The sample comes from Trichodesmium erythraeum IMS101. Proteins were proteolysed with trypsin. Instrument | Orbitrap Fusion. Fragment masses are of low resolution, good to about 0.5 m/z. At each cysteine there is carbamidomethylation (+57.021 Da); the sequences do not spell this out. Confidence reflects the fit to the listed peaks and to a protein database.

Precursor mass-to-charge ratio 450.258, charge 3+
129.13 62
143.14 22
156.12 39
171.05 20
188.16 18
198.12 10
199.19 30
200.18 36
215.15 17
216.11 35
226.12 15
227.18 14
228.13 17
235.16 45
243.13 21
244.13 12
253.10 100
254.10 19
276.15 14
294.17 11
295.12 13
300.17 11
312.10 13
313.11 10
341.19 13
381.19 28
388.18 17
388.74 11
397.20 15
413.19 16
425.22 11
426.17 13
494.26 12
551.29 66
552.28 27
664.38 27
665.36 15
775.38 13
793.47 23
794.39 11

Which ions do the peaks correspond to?
  156.12 y_1 +H
  253.10 y_2 +P
  381.19 y_3 +K
  494.26 y_4 +L
  551.29 y_5 +G
  276.15 y_5^2
  664.38 y_6 +L
  793.47 y_7 +E
  397.20 y_7^2
  216.11 b_2 +NT
  235.16 y_2-H2O
  775.38 y_7-H2O
  198.12 b_2-H2O
  312.10 b_3-H2O
  425.22 b_4-H2O
  426.17 b_4-NH3
  188.16 a_2
  552.28 y_5 M+1
  665.36 y_6 M+1
  794.39 y_7 M+1

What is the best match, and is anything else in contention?
NTNLLELGLKPH (almost certain)

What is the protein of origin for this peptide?
UDP-sulfoquinovose synthase (Tery_0398, Q119G0), residues 343 to 354.

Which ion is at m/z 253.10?
m/z 253.10 corresponds to y_2, i.e. the last 2 residues (PH), charge 1+.

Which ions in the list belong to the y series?
y1, y2, y3, y4, y5, y6 and y7.